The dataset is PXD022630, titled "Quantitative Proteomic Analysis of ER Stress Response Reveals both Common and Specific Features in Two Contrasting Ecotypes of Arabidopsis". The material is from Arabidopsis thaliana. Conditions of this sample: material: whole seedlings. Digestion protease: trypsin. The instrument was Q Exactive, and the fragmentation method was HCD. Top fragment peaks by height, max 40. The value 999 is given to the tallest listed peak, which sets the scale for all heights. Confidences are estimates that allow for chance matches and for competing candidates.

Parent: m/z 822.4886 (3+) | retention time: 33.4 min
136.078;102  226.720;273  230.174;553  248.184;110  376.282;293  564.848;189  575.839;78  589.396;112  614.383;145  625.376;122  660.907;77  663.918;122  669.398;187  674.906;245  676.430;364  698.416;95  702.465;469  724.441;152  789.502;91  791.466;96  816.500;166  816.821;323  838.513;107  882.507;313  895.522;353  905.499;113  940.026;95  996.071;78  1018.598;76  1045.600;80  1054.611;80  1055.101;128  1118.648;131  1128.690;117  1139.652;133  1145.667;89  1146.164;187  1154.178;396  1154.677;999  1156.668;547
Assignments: no ion series assigned
ID: no reliable match
Precursor neutral mass: 2464.444 Da